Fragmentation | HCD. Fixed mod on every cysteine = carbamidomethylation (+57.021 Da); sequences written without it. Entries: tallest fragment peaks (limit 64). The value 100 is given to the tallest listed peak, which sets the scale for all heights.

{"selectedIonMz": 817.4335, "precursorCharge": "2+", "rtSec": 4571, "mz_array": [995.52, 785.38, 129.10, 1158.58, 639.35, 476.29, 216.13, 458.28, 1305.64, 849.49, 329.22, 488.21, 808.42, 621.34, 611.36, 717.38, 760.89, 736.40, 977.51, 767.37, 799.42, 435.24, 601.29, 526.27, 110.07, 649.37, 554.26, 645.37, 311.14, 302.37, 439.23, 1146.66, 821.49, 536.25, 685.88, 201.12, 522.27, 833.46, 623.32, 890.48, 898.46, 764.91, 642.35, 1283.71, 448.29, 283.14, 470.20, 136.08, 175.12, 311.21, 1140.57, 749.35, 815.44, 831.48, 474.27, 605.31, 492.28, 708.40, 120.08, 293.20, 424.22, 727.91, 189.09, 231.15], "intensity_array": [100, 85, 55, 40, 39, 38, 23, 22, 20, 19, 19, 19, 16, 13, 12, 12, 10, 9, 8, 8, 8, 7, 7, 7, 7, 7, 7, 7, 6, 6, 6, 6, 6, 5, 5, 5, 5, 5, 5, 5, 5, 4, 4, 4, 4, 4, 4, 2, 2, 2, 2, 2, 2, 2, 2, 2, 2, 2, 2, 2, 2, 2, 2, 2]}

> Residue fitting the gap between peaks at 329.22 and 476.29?
The gap is 147.07, which matches phenylalanine (F), residue mass 147.07.

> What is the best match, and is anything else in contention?
ISKFYPIPSLHSTGS - secure, 99%

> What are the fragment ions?
mz,ion
995.52,y10
785.38,y8
1158.58,y11
639.35,b5
476.29,b4
216.13,internal SK
458.28,b4-H2O
1305.64,y12
849.49,b7
329.22,b3
488.21,y5
808.42,p-H2O^2+
621.34,b5-H2O
611.36,a5
717.38,y13^2+
760.89,y14^2+
736.40,b6
977.51,y10-H2O
767.37,y8-H2O
435.24,internal PSLH
601.29,y6
526.27,internal SKFY
110.07,H immonium
645.37,internal PIPSLH
311.14,internal FY
439.23,internal KFY
1146.66,b10
821.49,a7
685.88,b12^2+
201.12,b2
898.46,y9
764.91,b14^2+
1283.71,b11
448.29,a4
283.14,internal FY-CO
470.20,y5-H2O
136.08,Y immonium
311.21,b3-H2O
1140.57,y11-H2O
831.48,b7-H2O
120.08,F immonium
189.09,internal ST

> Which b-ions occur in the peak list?
b2, b3, b4, b5, b6, b7, b10, b11, b12 and b14.

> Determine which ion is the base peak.
m/z 995.52 is y10: the last 10 residues (PIPSLHSTGS), charge 1+.